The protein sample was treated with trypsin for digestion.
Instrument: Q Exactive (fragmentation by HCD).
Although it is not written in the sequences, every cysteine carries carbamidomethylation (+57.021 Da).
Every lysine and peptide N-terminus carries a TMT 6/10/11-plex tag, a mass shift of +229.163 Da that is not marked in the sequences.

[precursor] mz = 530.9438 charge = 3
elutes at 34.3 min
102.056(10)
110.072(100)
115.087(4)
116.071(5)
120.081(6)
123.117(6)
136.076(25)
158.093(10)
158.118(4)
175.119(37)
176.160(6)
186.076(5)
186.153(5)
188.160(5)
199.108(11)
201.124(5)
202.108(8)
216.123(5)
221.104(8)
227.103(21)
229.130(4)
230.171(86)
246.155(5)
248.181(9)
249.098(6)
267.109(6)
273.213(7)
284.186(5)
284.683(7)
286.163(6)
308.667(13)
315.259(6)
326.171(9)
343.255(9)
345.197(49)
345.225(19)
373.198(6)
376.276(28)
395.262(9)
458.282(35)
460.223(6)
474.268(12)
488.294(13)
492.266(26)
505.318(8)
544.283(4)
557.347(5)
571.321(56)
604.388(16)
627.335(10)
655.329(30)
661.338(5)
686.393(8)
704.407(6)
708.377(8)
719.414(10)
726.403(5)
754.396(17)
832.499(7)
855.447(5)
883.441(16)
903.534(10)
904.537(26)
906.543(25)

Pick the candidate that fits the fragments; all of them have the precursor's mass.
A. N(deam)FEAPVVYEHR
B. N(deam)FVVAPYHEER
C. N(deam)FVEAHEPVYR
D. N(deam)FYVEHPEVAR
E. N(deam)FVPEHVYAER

It is D, N(deam)FYVEHPEVAR. b and y ions matched: 3 for A, 3 for B, 3 for C, 12 for D and 3 for E.

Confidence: almost certain
What each peak is: 110.072 (Imm-H), 230.171 (tag ion), 571.321 (y5), 345.197 (b1), 175.119 (y1), 655.329 (b3), 492.266 (b2), 136.076 (Imm-Y), 227.103 (int PE), 345.225 (y3), 754.396 (b4), 883.441 (b5), 474.268 (y4), 199.108 (int PE-CO), 627.335 (a3), 102.056 (Imm-E), 158.093 (y1-NH3), 326.171 (int PEV), 708.377 (y6), 249.098 (int EH-H2O), 267.109 (int EH), 120.081 (Imm-F), 286.163 (y5++), 246.155 (y2), 726.403 (a4), 855.447 (a5), 229.130 (y2-NH3)